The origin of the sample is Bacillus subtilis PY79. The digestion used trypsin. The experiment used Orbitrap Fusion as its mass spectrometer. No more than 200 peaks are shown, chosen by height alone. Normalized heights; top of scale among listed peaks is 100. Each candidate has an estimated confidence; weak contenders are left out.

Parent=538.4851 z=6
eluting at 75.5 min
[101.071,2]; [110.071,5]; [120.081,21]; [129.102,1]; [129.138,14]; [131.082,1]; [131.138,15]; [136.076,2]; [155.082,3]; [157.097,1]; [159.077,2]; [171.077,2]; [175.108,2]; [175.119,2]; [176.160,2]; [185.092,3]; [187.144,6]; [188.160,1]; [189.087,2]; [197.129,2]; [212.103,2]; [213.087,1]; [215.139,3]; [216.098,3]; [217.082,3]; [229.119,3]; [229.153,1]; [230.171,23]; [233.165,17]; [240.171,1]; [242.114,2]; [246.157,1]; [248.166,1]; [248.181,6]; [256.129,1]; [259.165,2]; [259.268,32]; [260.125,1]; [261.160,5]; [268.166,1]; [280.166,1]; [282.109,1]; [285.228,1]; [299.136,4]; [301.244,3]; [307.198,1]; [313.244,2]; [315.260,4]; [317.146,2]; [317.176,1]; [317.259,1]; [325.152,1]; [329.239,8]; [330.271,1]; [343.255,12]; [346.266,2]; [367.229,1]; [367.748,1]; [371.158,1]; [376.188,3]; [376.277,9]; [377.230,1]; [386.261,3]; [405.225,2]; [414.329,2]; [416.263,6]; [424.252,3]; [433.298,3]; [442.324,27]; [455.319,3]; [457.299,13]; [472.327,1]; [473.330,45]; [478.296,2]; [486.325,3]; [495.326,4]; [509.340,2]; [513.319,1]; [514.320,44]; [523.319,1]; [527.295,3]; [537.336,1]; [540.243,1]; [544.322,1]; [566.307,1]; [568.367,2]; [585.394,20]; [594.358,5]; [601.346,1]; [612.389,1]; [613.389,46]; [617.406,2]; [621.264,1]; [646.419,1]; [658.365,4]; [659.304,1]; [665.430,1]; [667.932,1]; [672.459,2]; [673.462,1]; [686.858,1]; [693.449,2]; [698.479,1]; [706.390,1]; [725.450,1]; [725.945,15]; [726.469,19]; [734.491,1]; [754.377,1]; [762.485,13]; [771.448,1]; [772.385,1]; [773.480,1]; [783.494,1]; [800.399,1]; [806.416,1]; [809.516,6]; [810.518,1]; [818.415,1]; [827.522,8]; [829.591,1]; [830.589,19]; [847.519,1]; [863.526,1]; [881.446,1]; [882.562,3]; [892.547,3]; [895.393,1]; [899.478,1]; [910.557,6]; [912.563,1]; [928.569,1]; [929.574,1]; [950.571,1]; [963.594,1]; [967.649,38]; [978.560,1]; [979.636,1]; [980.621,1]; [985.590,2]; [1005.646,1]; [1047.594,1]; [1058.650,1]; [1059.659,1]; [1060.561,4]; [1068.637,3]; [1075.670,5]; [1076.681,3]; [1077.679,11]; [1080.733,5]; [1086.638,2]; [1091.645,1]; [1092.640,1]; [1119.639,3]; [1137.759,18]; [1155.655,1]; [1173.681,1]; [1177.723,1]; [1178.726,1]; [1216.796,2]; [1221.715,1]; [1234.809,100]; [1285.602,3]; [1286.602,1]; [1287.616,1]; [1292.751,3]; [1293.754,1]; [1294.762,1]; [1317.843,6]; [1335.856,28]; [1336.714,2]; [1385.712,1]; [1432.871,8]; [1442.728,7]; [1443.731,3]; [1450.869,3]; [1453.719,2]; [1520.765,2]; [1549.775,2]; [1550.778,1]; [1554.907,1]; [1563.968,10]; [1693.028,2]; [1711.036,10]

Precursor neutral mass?
3224.867 Da; that is (m/z − 1.00728) times 6.

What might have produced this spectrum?
[+229.1629]-VQGVLTTGTSQTIFIDTPGIHK[+229.1629]PK[+229.1629]
Posterior probability: 0.99

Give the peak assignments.
376.277 y1 | 473.330 y2 | 830.589 y3 | 967.649 y4 | 1080.733 y5 | 1137.759 y6 | 1234.809 y7 | 1335.856 y8 | 725.945 y9++ | 1563.968 y10 | 1711.036 y11 | 912.563 y12++ | 329.239 b1 | 457.299 b2 | 514.320 b3 | 613.389 b4 | 726.469 b5 | 827.522 b6 | 928.569 b7 | 985.590 b8 | 1086.638 b9 | 1173.681 b10 | 455.319 y2-H2O | 1317.843 y8-H2O | 1432.871 y9-H2O | 773.480 y10-H2O++ | 1693.028 y11-H2O | 809.516 b6-H2O | 910.557 b7-H2O | 1068.637 b9-H2O | 1155.655 b10-H2O | 301.244 a1 | 486.325 a3 | 585.394 a4 | 698.479 a5 | 1058.650 a9 | 129.102 int. GV-CO | 131.082 int. TG-CO | 155.082 int. PG | 157.097 int. GV | 159.077 int. TG | 171.077 int. TS-H2O | 187.144 int. LT-CO | 189.087 int. TS | 197.129 int. LT-H2O | 215.139 int. LT | 216.098 int. SQ | 217.082 int. DT | 229.119 int. ID | 233.165 int. IF-CO | 242.114 int. TTG-H2O | 256.129 int. TPG | 260.125 int. TTG | 261.160 int. IF | 268.166 int. PGI | 299.136 int. TSQ-H2O | 317.146 int. TSQ | 371.158 int. DTPG | 376.188 int. FID | 405.225 int. PGIH | 495.326 int. HK[+229.1629] | 665.430 int. GIHK[+229.1629] | 762.485 int. PGIHK[+229.1629] | 101.071 imm. Q | 110.071 imm. H | 120.081 imm. F | 230.171 tag ion | 129.138 reporter | 131.138 reporter | 810.518 b6-H2O 13C | 929.574 b7 13C

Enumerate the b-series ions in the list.
b1, b2, b3, b4, b5, b6, b7, b8, b9 and b10.